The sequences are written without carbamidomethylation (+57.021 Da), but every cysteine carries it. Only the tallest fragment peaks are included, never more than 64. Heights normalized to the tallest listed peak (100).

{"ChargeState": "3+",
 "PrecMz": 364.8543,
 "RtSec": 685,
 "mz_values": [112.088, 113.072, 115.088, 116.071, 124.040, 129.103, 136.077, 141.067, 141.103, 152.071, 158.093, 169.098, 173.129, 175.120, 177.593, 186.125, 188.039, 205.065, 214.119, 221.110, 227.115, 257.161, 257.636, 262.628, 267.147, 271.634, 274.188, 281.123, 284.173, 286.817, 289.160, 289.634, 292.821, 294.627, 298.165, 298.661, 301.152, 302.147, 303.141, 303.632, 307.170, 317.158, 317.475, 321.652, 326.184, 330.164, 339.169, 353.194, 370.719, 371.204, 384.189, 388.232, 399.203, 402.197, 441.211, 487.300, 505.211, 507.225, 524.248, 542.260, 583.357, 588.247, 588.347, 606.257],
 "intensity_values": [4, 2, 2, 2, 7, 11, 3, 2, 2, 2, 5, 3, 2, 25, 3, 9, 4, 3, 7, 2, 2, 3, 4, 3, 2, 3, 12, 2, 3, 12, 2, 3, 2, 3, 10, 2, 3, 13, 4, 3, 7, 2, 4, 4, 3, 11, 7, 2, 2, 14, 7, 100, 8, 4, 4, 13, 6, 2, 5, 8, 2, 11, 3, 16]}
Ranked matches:
- GM[+15.9949]KGDTVNVR	almost certain
Chemical formula: C43H77N15O16S; Mass error: +1.6 ppm; Share of listed intensity explained: 60%; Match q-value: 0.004; Neutral mass: 1091.541 Da; Order not fixed by the main ion series: G1-M2, K3-D5
Assigned peaks: y3 (388.232), y1 (175.120), b6 (606.257), y3-NH3 (371.204), y4 (487.300), y2 (274.188), b6-H2O (588.247), internal KG (186.125), b6-CH4SO (542.260), internal VN (214.119), b5 (505.211), y1-NH3 (158.093), internal KGDT (402.197), immonium R-NH3 (112.088), b5-CH4SO (441.211), internal KGD (301.152), b6-H2O(2+) (294.627), y2-NH3 (257.161), y5 (588.347), b4-CH4SO (326.184), b2 (205.065), b6(2+) (303.632), b2-CH4SO (141.067)

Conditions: Source species: Mus musculus. The study looks for post-translational modifications on mouse protamine 1 to begin to understand the role of conserved non-arginine residues in sperm DNA compaction. Acid-extracted sperm protein was gel-separated, and the protamine band was digested with three different proteases, each analysed separately by LC-MS/MS. Conditions of this sample: material: sperm; extract: acid-extracted protein, gel band of protamine 1 and 2. Proteins were proteolysed with trypsin. Instrument: Q Exactive.